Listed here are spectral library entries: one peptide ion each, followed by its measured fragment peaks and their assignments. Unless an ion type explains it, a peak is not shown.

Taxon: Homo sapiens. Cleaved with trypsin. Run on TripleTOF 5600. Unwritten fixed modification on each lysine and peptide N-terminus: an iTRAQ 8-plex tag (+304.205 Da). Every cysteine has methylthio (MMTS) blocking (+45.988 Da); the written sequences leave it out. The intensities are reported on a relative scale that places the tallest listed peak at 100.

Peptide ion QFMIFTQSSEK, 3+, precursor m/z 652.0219
[104.055, 11] [immonium M]
[230.116, 10] [internal-TQ]
[317.144, 11] [internal-TQS]
[405.273, 9] [a1]
[433.269, 67] [b1]
[451.321, 68] [y1]
[552.341, 23] [a2]
[562.347, 9] [y2-H2O]
[580.344, 100] [b2]
[667.390, 42] [y3]
[683.397, 11] [a3]
[711.380, 86] [b3]
[754.424, 31] [y4]
[824.467, 46] [b4]
[882.482, 11] [y5]
[971.514, 11] [b5]
P(correct): 99%

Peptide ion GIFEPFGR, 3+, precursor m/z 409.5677
[102.055, 7] [immonium E]
[158.094, 11] [y1-NH3]
[175.121, 19] [y1]
[215.118, 11] [y2-NH3]
[217.138, 12] [internal-PF-CO]
[232.144, 7] [y2]
[238.637, 6] [y4^2+]
[245.129, 8] [internal-PF]
[305.213, 15] [cleaved tag]
[362.177, 8] [y3-NH3]
[362.232, 100] [b1]
[379.212, 19] [y3]
[447.320, 28] [a2]
[459.234, 9] [y4-NH3]
[475.314, 40] [b2]
[476.263, 64] [y4]
[594.385, 6] [a3]
[622.392, 8] [b3]
P(correct): 99%

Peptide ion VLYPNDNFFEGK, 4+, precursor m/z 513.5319
[136.074, 100] [immonium Y]
[305.209, 36] [cleaved tag]
[327.131, 30] [internal-PND]
[376.280, 27] [a1]
[404.283, 97] [b1]
[451.313, 21] [y1]
[489.366, 15] [a2]
[508.340, 43] [y2]
[517.365, 58] [b2]
[588.238, 8] [internal-PNDNF]
[637.375, 24] [y3]
[652.438, 9] [a3]
[680.439, 22] [b3]
[784.448, 6] [y4]
[1120.588, 9] [b7]
P(correct): 99%

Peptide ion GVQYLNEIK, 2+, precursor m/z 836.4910
[305.210, 27] [cleaved tag]
[362.235, 74] [b1]
[433.302, 28] [a2]
[451.311, 100] [y1]
[461.296, 86] [b2]
[589.352, 53] [b3]
[752.419, 35] [b4]
[979.539, 17] [b6]
[1108.569, 19] [b7]
[1204.623, 22] [b8-NH3]
P(correct): 90%